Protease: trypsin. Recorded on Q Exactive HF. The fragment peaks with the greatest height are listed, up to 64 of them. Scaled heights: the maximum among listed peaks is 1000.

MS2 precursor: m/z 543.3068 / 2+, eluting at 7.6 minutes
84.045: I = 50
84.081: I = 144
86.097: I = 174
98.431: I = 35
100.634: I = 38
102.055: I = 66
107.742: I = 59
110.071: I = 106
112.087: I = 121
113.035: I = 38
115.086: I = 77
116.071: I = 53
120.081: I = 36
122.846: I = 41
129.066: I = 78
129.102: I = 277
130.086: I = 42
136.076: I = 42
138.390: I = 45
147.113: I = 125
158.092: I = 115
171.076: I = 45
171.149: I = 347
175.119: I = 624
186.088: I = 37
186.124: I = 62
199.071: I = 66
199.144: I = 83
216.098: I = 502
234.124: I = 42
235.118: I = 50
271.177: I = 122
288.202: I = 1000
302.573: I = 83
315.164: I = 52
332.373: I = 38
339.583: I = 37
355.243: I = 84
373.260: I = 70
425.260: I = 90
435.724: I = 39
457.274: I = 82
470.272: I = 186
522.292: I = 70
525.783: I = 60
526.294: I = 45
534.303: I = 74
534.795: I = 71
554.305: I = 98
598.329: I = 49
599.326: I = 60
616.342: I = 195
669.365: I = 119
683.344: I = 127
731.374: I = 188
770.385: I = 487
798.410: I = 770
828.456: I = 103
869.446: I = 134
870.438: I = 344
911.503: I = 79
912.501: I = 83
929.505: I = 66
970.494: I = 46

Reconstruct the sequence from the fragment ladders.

With m/z 543.3068 and charge 2+, the precursor has a neutral mass of 1084.599 Da.

y series | from C-terminus | start H2O + H+ (19.018):
y1 175.119: +156.101 = R
y2 288.202: +113.083 = L/I
y 616.342: +328.140 = a gap that this step does not resolve
y 731.374: +115.032 = D
Going from the last y ion to the whole peptide (MH+): 354.23 = a gap that this step does not resolve

The b-ion series, read from the N-terminus, with a start of 1.007 (one proton):
b2 199.144: +198.137 = tentatively V + V
b3 355.243: +156.099 = R
b4 470.272: +115.029 = D
b5 598.329: +128.057 = Q
b6 669.365: +71.036 = A
b7 798.410: +129.045 = E
End of the b ladder to MH+ - H2O: 269.19 = a gap that could be L/I + R

Putting the steps together: <gap 198.137>RDQAELR. This is not a full sequence. L is written for L/I.

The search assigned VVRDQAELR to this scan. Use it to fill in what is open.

- VV: calculated 198.137, observed 198.137
Total: 1084.599 Da calculated, 1084.599 Da from the precursor.

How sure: 99%
What each peak is: 288.202 = y(2), 798.410 = b(7), 175.119 = y(1), 171.149 = a(2), 870.438 = y(7)-NH3, 616.342 = y(5), 731.374 = y(6), 470.272 = b(4), 86.097 = immonium L/I, 271.177 = y(2)-NH3, 112.087 = immonium R-NH3, 669.365 = b(6), 158.092 = y(1)-NH3, 355.243 = b(3), 199.144 = b(2), 534.303 = p-H2O++, 534.795 = p-NH3++, 102.055 = immonium E, 84.045 = immonium E-H2O, 598.329 = b(5), 435.724 = y(7)-NH3++
Probably mixed in: TNVSEEHLR (2+), giving 216.098 = b(2), 315.164 = b(3), 425.260 = y(3), 554.305 = y(4), 683.344 = y(5), 869.446 = y(7)